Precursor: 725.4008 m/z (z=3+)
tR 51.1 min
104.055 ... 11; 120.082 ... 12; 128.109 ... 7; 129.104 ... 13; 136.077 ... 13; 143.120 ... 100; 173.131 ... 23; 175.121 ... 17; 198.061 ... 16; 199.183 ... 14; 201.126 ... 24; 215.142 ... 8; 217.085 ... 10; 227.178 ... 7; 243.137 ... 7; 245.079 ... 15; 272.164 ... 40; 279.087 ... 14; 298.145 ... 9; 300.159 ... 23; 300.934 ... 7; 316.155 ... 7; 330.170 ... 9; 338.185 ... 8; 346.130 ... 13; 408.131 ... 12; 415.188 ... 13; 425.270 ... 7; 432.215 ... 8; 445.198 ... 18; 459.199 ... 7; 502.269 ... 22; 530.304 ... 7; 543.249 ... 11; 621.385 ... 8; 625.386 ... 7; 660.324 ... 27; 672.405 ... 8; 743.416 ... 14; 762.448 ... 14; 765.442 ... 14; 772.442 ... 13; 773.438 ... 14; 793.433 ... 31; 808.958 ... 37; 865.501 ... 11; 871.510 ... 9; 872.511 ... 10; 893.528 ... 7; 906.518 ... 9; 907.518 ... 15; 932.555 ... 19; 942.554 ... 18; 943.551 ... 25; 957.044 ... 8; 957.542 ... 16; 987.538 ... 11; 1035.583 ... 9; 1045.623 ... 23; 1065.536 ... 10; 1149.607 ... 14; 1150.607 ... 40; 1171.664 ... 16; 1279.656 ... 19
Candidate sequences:
#1 ITDEISGDNAILGIHSIHLR [0.90]
Modifications: none
Chemical formula: C94H156N28O31
Calculated monoisotopic mass: 2173.1491 Da
Matched intensity: 12%
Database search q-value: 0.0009
Source protein: VOC family protein (RAK27_09740, A0AAW9JZM9)
Position in protein: 143-162
Observed mass: 2173.181 Da
Residues the ladder does not order: I1-T2, E4-D8, N9-L12, G13-I14, S16-I17, H18-L19
Interpreted peaks: 175.121 (y1), 425.270 (y3), 625.386 (y5), 762.448 (y6), 932.555 (y8), 672.405 (y12²⁺), 215.142 (b2), 330.170 (b3), 793.433 (y15-NH3²⁺)
Probably mixed in: M[+15.9949]MEVAVLENLQR, charge 2, m/z 724.88; its peaks: 279.087 (b2), 408.131 (b3), 772.442 (y6), 871.510 (y7), 942.554 (y8)

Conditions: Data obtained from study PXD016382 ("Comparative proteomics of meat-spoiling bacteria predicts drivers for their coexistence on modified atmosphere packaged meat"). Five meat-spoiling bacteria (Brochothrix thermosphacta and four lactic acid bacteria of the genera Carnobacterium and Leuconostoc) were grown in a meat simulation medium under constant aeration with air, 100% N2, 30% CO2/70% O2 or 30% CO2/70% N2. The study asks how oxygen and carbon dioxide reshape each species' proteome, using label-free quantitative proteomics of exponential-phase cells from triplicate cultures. Sample details: material: bacterial cells; medium: meat simulation medium; time: exponential growth phase. The peptides result from digestion with trypsin. The peptide ions were fragmented by HCD; the mass spectrometer was Q Exactive HF-X.